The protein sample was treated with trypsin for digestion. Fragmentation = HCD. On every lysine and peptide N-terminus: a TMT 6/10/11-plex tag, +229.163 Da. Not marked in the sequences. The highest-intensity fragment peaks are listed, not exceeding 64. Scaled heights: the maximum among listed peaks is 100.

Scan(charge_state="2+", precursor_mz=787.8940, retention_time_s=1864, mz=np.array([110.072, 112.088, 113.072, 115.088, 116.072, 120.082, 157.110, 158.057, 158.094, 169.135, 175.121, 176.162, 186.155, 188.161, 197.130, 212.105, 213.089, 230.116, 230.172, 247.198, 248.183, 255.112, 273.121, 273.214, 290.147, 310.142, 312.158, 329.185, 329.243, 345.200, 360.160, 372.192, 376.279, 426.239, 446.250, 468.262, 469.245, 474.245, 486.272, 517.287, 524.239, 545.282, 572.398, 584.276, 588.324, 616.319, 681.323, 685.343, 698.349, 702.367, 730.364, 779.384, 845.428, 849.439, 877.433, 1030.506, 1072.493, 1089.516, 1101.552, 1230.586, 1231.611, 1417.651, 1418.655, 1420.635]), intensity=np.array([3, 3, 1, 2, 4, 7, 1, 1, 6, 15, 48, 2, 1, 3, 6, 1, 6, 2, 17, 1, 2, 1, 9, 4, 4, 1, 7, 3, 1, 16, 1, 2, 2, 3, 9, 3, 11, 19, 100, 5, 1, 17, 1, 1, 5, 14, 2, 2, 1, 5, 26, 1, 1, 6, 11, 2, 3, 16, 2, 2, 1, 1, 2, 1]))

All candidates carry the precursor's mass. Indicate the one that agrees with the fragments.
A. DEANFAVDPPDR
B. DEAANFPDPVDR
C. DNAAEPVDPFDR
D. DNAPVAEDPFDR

Pick B, DEAANFPDPVDR. Matched b and y ions stand at 10 for A, 15 for B, 6 for C and 4 for D.

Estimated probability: 0.99
Interpreted peaks: 175.12 [y1], 290.15 [y2], 486.27 [y4], 698.35 [y6], 845.43 [y7], 1030.51 [y9], 1101.55 [y10], 1230.59 [y11], 345.20 [b1], 474.25 [b2], 545.28 [b3], 616.32 [b4], 730.36 [b5], 877.43 [b6], 1089.52 [b8], 157.11 [y1-H2O], 158.09 [y1-NH3], 273.12 [y2-NH3], 372.19 [y3-NH3], 468.26 [y4-H2O], 469.25 [y4-NH3], 584.28 [y5-NH3], 681.32 [y6-NH3], 1072.49 [b8-NH3], 446.25 [a2], 517.29 [a3], 588.32 [a4], 702.37 [a5], 849.44 [a6], 779.38 [parent-NH3 2+], 169.14 [PV-CO internal], 197.13 [PV internal], 213.09 [PD internal], 310.14 [PDP internal], 312.16 [DPV internal], 360.16 [FPD internal], 524.24 [PDPVD internal], 112.09 [Imm-R-NH3], 120.08 [Imm-F], 230.17 [cleaved tag]